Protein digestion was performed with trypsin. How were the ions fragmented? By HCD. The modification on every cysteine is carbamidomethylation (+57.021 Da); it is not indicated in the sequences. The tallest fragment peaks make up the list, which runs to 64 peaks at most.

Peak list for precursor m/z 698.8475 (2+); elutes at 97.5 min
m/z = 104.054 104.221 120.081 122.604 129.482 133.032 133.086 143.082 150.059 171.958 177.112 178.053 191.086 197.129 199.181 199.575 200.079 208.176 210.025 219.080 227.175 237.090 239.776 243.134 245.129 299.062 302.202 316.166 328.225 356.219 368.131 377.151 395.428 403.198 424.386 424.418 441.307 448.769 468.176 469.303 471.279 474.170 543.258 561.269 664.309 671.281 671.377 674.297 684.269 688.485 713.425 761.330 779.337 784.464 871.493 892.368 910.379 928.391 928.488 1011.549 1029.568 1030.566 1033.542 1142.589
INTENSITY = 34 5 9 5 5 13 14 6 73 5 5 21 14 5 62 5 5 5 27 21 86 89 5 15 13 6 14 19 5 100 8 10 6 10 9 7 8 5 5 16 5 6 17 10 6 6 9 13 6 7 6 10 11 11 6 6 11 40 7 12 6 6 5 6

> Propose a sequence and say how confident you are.
ILELPFASGTMSM
Match probability: 0.99

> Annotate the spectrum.
mz,ion
150.06,y1
237.09,y2
368.13,y3
684.27,y7
928.39,y9
227.18,b2
356.22,b3
469.30,b4
713.43,b6
784.46,b7
871.49,b8
1029.57,b10
219.08,y2-H2O
910.38,y9-H2O
1011.55,b10-H2O
1142.59,b11-H2O
199.18,a2
328.23,a3
441.31,a4
243.13,internal-LE
245.13,internal-PF
316.17,internal-PFA
377.15,internal-SGTM
403.20,internal-PFAS
561.27,internal-PFASGT
104.05,immonium M
120.08,immonium F
1030.57,b10 iso1

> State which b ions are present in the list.
b2, b3, b4, b6, b7, b8 and b10.